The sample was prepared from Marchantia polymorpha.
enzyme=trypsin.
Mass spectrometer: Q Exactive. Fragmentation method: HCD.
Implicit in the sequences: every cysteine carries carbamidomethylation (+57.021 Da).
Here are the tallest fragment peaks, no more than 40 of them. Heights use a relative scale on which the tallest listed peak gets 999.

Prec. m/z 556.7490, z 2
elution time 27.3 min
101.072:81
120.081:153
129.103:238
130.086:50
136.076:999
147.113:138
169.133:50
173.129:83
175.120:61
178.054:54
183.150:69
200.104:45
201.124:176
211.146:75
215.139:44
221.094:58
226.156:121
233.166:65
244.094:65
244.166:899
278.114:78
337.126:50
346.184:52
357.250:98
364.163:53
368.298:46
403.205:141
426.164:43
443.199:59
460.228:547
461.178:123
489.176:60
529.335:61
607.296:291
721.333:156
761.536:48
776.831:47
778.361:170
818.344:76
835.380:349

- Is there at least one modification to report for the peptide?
  None.

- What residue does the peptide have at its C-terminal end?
  R (arginine).

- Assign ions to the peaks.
  - y1, 175.120
- y4, 346.184
- y5, 403.205
- y6, 460.228
- y7, 607.296
- y8, 721.333
- y9, 778.361
- y10, 835.380
- b3, 278.114
- y6-NH3, 443.199
- b6-NH3, 489.176
- GY internal, 221.094
- immonium F, 120.081
- immonium Y, 136.076

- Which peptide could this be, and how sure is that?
  GGYGGNFGGGGGR
Match confidence: 0.99

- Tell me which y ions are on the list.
  y1, y4, y5, y6, y7, y8, y9 and y10.

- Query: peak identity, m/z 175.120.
  Assignment for m/z 175.120: y1, i.e. the last residue (R), charge 1+.